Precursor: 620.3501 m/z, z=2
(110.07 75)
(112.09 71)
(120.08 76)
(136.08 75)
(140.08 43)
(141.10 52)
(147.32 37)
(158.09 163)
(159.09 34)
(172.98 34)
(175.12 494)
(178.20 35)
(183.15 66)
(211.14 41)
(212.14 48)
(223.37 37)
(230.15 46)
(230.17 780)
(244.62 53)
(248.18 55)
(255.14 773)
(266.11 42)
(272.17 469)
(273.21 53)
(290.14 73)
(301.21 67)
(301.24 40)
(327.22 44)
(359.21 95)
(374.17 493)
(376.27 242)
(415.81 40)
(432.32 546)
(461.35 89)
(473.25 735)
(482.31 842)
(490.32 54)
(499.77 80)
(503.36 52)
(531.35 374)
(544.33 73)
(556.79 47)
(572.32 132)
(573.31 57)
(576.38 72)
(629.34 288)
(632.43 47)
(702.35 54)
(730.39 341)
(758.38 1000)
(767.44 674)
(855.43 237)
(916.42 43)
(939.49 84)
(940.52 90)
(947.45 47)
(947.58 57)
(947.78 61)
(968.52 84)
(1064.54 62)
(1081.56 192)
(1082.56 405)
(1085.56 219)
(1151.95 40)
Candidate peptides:
  [+229.1629]-AGDVGEPIPR (99%)
PTMs: a TMT 6/10/11-plex tag on the N-terminus | Chemical formula: C51[13C]4H91N14[15N]O17 | Calculated mass: 1238.6822 Da | Precursor mass error: +2.8 ppm | Share of listed intensity explained: 63% | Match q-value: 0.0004 | Protein match: Thiamine pyrimidine synthase (CHLRE_07g332450v5, A8IGU4) | Protein's organism: Chlamydomonas reinhardtii
Fragment ions: 175.12 y1+; 272.17 y2+; 482.31 y4+; 767.44 y7+; 939.49 y9+; 301.21 b1+; 473.25 b3+; 572.32 b4+; 629.34 b5+; 758.38 b6+; 855.43 b7+; 968.52 b8+; 158.09 y1-NH3+; 255.14 y2-NH3+; 273.21 a1+; 544.33 a4+; 730.39 a6+; 940.52 a8+; 183.15 PI-CO internal; 211.14 PI internal; 112.09 immonium R-NH3; 230.17 whole tag

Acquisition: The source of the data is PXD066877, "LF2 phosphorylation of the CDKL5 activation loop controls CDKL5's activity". Origin (species): Chlamydomonas reinhardtii. Sample details: method: TMT 6-plex, Q Exactive Plus. Proteolysis was carried out with trypsin. The experiment used HCD for fragmentation.